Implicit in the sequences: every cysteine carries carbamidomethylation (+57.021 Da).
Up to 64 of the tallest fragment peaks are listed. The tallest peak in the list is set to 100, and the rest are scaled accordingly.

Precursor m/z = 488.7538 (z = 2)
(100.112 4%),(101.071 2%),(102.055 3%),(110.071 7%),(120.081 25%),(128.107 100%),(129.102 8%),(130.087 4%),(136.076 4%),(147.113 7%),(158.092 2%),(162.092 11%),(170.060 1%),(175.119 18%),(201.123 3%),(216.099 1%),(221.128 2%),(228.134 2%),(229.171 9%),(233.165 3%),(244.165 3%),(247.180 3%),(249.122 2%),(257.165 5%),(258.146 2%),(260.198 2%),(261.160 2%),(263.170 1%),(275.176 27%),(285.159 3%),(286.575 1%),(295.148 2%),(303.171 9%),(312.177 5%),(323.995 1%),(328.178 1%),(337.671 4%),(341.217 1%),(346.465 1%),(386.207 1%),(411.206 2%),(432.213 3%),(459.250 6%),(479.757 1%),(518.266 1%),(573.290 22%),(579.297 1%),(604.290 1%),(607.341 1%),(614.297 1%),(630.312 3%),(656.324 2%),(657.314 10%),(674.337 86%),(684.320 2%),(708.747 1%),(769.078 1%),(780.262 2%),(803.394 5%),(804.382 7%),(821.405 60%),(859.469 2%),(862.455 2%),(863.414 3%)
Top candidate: [Acetyl]-LFTNFHR
ID confidence: about even, 50%
Close rivals: [Acetyl]-IFTNFHR - about even, 50%
These differ only by I and L, which have the same mass.
Precursor neutral mass: 975.493 Da
Ion assignments (top candidate): a_1 at 128.107; y_5 at 674.337; y_6 at 821.405; a_2 at 275.176; imm F at 120.081; y_4 at 573.290; y_1 at 175.119; y_5-NH3 at 657.314; b_2 at 303.171; y_6-NH3 at 804.382; imm H at 110.071; y_3 at 459.250; y_6-H2O at 803.394; y_2 at 312.177; y_5++ at 337.671; b_2-H2O at 285.159; y_2-NH3 at 295.148; int. FT-CO at 221.128; y_5-H2O at 656.324; int. FT at 249.122; y_6++ at 411.206; y_1-NH3 at 158.092; b_3-H2O at 386.207; b_4 at 518.266; int. TN at 216.099

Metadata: The analysed material came from Homo sapiens. The digest was prepared with trypsin. Fragmentation: HCD.